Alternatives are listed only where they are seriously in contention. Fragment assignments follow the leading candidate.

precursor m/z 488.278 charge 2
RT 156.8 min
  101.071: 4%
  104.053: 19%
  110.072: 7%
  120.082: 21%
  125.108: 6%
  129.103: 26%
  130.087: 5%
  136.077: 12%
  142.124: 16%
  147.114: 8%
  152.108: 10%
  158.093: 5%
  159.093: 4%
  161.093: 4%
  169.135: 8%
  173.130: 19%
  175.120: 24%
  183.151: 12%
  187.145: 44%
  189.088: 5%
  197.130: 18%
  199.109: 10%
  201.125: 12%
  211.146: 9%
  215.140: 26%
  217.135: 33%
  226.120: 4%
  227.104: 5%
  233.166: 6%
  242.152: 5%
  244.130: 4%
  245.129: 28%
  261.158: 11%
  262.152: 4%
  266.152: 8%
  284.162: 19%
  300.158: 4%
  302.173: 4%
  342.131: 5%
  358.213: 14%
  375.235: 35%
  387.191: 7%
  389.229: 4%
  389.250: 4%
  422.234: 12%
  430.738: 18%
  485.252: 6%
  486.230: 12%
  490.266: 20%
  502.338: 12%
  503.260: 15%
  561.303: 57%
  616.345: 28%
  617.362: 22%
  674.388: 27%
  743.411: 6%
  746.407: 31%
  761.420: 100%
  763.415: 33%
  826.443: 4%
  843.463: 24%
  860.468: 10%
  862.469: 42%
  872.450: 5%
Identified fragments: 175.120 (y1 +R), 262.152 (y2 +S), 375.235 (y3 +L), 490.266 (y4 +D), 561.303 (y5 +A), 674.388 (y6 +L), 761.420 (y7 +S), 862.469 (y8 +T), 215.140 (b2 +LT), 302.173 (b3 +S), 158.093 (y1-17), 245.129 (y2-17), 358.213 (y3-17), 743.411 (y7-18), 197.130 (b2-18), 284.162 (b3-18), 187.145 (a2), 161.093 (int(TS-28)), 173.130 (int(SL-28)), 189.088 (int(TS)), 201.125 (int(SL)), 300.158 (int(LAD)), 387.191 (int(SLAD))
Plausible peptides:
- LTSLADLSR [very strong]
Mods: none; Intensity explained: 51%; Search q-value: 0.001; Precursor neutral mass: 974.541 Da; Order not shown by the fragments: none

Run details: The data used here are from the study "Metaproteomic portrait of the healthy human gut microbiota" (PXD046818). Recorded for this sample: organism: human gut metagenome; material: feces; clinical group: healthy. The protein sample was treated with trypsin for digestion. For these measurements the instrument was orbitrap and fragmentation was done by HCD.